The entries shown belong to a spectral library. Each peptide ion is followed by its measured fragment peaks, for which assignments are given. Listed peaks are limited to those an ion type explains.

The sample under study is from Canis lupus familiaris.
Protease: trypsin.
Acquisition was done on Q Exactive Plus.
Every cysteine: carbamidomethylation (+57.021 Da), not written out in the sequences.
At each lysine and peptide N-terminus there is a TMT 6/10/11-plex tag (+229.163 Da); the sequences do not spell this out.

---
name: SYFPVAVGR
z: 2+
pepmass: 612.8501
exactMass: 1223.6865
mz_values: [112.0871, 120.0807, 136.0754, 158.0922, 175.1187, 197.1279, 215.1136, 230.1698, 232.1399, 268.1650, 317.2016, 452.2699, 480.2643, 598.3663, 599.3414, 627.3325, 823.4523, 894.4908, 908.4982]
intensity_values: [13, 17, 100, 22, 46, 15, 22, 93, 13, 22, 30, 11, 32, 26, 14, 64, 18, 23, 12]
label: ["R-NH3 immonium", "F immonium", "Y immonium", "y1-NH3+", "y1+", "internal PV", "y2-NH3+", "whole tag", "y2+", "internal PVA", "b1+", "a2+", "b2+", "y6+", "a3+", "b3+", "b5+", "b6+", "y8+"]
Chance of being right: 99%

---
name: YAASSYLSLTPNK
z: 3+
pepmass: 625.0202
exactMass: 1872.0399
mz_values: [136.0756, 173.1282, 201.1236, 230.1701, 294.1891, 302.1698, 376.2754, 393.2333, 464.2693, 490.3177, 535.3092, 587.3707, 622.3394, 681.3773, 688.4185, 691.3607, 709.3715, 844.4352, 854.4228, 872.4332, 985.5219, 1054.5413, 1072.5453]
intensity_values: [100, 11, 10, 69, 20, 8, 63, 14, 23, 19, 12, 64, 15, 7, 12, 27, 51, 9, 9, 42, 12, 20, 9]
label: ["Y immonium", "internal LS-CO", "internal LS", "whole tag", "y3++", "internal SLT", "y1+", "b1+", "b2+", "y2+", "b3+", "y3+", "b4+", "a5+", "y4+", "b5-H2O+", "b5+", "a6+", "b6-H2O+", "b6+", "b7+", "b8-H2O+", "b8+"]
Chance of being right: 99%

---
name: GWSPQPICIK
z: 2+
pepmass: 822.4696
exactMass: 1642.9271
mz_values: [101.0713, 133.0427, 159.0916, 226.1179, 230.1699, 287.1912, 371.1723, 376.2752, 473.2715, 489.3595, 532.3077, 560.3026, 649.3892, 757.4199, 785.4142, 813.9611, 859.5251, 995.5477, 1084.6403, 1155.5867, 1171.6667]
intensity_values: [8, 7, 8, 18, 100, 38, 12, 72, 36, 19, 17, 58, 35, 19, 36, 8, 59, 12, 33, 9, 13]
label: ["Q immonium", "C(cam) immonium", "W immonium", "internal PQ", "whole tag", "b1+", "internal WSP", "y1+", "b2+", "y2+", "a3+", "b3+", "y3+", "a5+", "b5+", "parent-NH3++", "y5+", "b7+", "y7+", "b8+", "y8+"]
Chance of being right: 99%

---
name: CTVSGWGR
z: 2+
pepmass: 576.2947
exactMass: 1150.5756
mz_values: [112.0873, 133.0429, 158.0923, 159.0914, 175.1188, 215.1138, 230.1700, 362.2052, 390.2009, 491.2450, 590.3156, 677.3488, 734.3696, 762.3892]
intensity_values: [17, 8, 26, 49, 55, 13, 100, 11, 14, 15, 12, 12, 22, 11]
label: ["R-NH3 immonium", "C(cam) immonium", "y1-NH3+", "W immonium", "y1+", "y2-NH3+", "whole tag", "a1+", "b1+", "b2+", "b3+", "b4+", "b5+", "y7+"]
Chance of being right: 99%